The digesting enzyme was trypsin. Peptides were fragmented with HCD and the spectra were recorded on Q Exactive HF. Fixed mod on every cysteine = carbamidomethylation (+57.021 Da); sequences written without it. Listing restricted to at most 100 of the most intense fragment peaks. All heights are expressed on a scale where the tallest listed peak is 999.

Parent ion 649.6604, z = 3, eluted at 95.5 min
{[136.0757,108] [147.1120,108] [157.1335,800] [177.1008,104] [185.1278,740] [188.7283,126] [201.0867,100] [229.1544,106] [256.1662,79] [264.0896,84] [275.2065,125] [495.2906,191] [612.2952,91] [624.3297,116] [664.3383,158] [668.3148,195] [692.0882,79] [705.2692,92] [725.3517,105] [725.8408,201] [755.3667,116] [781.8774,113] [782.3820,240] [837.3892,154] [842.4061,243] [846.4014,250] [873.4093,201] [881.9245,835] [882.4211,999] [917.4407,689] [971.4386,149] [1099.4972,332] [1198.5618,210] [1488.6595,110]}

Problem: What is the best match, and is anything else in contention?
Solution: LAAELNHVQESMEGYKK, 95%

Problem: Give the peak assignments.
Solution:
136.0757: Y immonium
147.1120: y1
157.1335: a2
185.1278: b2
201.0867: int. AE
256.1662: b3
275.2065: y2
495.2906: y4
624.3297: y5
668.3148: y11(2+)
725.3517: y12(2+)
755.3667: y6
781.8774: y13(2+)
837.3892: y14-H2O(2+)
842.4061: y7
846.4014: y14(2+)
873.4093: y15-NH3(2+)
881.9245: y15(2+)
882.4211: y15(2+) iso1
917.4407: y16(2+)
971.4386: y8
1099.4972: y9
1198.5618: y10

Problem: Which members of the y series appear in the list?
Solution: y1, y2, y4, y5, y6, y7, y8, y9, y10, y11, y12, y13, y14, y15 and y16.

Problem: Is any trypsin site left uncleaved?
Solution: Yes, 1; the enzyme did not cut after K16.